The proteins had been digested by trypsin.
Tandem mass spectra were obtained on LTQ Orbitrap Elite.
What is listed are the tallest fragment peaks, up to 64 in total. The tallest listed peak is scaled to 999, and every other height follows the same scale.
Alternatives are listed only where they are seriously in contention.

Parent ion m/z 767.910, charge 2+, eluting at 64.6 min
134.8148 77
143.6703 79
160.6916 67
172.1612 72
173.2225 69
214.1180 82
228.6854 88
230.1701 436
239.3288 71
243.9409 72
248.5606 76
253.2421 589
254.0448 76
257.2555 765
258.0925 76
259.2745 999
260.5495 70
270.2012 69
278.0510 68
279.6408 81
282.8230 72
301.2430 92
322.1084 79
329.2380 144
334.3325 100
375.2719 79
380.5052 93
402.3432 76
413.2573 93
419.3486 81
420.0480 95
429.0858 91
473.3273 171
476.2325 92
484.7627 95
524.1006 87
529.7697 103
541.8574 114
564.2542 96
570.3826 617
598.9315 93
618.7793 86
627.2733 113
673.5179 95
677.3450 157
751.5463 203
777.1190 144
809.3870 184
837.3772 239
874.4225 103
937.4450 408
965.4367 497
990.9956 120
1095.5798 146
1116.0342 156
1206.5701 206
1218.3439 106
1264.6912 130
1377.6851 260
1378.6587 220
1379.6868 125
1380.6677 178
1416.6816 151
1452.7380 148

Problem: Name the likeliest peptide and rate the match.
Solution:
- [+229.1629]-VC[+57.0215]TSC[+57.0215]QPPK[+229.1629] (prob. 95%)

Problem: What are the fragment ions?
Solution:
230.1701	intact tag
301.2430	a1
329.2380	b1
473.3273	y2
570.3826	y3
677.3450	b4
809.3870	a5
837.3772	b5
937.4450	a6
965.4367	b6
1206.5701	y8

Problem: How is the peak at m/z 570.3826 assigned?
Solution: m/z 570.3826 corresponds to y3, i.e. the last 3 residues (PPK), charge 1+.

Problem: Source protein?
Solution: Tyrosine-protein kinase ephrin type A/B receptor-like domain-containing protein (MGAL_10B092396B, A0A8B6CB28), residues 167 to 175.

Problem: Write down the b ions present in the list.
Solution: b1, b4, b5 and b6.